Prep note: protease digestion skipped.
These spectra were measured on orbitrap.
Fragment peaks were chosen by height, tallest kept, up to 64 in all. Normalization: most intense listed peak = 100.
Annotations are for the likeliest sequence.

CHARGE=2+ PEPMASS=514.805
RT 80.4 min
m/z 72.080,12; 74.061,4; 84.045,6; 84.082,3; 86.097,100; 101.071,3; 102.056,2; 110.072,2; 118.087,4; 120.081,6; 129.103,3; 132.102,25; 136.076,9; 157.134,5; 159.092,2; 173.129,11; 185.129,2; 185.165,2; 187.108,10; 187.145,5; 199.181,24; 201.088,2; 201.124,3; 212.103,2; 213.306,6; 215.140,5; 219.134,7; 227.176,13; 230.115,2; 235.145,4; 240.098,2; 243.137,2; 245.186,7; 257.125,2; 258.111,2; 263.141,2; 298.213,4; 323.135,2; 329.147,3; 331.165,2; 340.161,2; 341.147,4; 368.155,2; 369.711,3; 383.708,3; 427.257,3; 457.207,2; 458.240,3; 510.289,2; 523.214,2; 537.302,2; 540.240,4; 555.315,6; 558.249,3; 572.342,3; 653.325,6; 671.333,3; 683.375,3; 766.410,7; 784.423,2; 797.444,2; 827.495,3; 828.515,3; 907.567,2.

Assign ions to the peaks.
Imm-T 74.06
Imm-E-H2O 84.05
Imm-L/I 86.10
Imm-Q 101.07
Imm-E 102.06
y1+ 132.10
int LA-CO 157.13
int LA 185.13
int TL-CO 187.15
a2+ 199.18
int AE 201.09
int QT-H2O 212.10
int TL 215.14
b2+ 227.18
int QT 230.12
int EQ-H2O 240.10
y2+ 245.19
int QQ 257.13
int EQ 258.11
b3+ 298.21
int AEQ 329.15
b4+ 427.26
int AEQQ 457.21
b5-H2O+ 537.30
b5+ 555.32
b6+ 683.38
b7-H2O+ 766.41
b7+ 784.42

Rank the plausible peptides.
{"LLAEQQTLL": "firm, 99%"}

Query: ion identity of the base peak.
The ion observed at m/z 86.097 is Imm-L/I. It represents the immonium ion of leucine or isoleucine.